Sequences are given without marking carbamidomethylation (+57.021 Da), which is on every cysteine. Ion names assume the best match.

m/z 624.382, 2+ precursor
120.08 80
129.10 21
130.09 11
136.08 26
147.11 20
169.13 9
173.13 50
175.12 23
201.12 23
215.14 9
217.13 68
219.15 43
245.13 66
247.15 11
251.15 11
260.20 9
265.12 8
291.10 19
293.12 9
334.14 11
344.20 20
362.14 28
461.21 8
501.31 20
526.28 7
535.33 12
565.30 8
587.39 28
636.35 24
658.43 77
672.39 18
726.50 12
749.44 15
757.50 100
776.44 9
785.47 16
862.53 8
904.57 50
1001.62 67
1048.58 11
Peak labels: 175.12 y(1) +R | 587.39 y(5) | 658.43 y(6) +A | 757.50 y(7) +V | 904.57 y(8) +F | 1001.62 y(9) +P | 501.31 y(9)(2+) | 247.15 b(2) +FV | 344.20 b(3) +P | 219.15 a(2) | 217.13 int PF-CO | 245.13 int PF | 120.08 F immonium
Interpretation: FVPFVASVLIR, 99%
Mods: none
Formula: C62H98N14O13
Theoretical neutral mass: 1246.7438 Da
Protein's organism: Arabidopsis thaliana
Measured neutral mass: 1246.749 Da

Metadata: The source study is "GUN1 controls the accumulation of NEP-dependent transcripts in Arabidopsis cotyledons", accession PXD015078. Taxonomy: Arabidopsis thaliana. The proteins were cleaved with trypsin. The instrument was Q Exactive.